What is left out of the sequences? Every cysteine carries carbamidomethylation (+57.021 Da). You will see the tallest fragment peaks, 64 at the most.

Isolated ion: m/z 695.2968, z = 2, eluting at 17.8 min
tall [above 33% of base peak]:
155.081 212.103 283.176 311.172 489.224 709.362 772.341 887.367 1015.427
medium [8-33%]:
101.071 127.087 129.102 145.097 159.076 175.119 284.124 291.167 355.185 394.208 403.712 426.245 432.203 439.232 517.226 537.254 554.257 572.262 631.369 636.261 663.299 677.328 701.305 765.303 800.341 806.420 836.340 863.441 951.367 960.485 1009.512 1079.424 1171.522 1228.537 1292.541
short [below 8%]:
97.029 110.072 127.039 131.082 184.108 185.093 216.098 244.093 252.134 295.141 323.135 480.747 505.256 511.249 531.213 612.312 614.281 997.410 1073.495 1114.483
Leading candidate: PGGVQDAEM(ox)GPCR (confident)
Formula: C54H88N18O21S2; Monoisotopic mass: 1388.5813 Da; Precursor mass error: -1.6 ppm; Share of listed intensity explained: 66%; Bond coverage: 11 of 12; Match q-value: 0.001; Source protein: Insulin-like growth factor-binding protein 6 (IGFBP6, A0A8P0NSQ8); Location: 150-162; Organism: Canis lupus; Termini: one end was not made by the enzyme; Stretches of unproven order: P11-C12
Peaks accounted for:
a4	283.176
b3	212.103
b2	155.081
y9-64	1015.427
b4	311.172
y8-64	887.367
y7-64	772.341
y4	489.224
y1	175.119
y8	951.367
p-64(2+)	663.299
y12-64	1228.537
y9	1079.424
y5-64	572.262
y7	836.340
y6-64	701.305
a2	127.087
y12	1292.541
y11-64	1171.522
b6	554.257
b5	439.232
y5	636.261
immonium Q	101.071
y6	765.303
y3	432.203
y9-18(2+)	531.213
a3	184.108

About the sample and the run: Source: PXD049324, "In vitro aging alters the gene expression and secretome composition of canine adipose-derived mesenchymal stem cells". The specimen is from Canis lupus familiaris. Conditions of this sample: strain: adipose-derived mesenchymal stem cells; material: secretome (conditioned culture medium); health: healthy donor; medium: serum-free DMEM low glucose, 48 h; extract: TCA/deoxycholate protein precipitation, trypsin digest. Proteolysis: trypsin. MS instrument: Q Exactive Plus.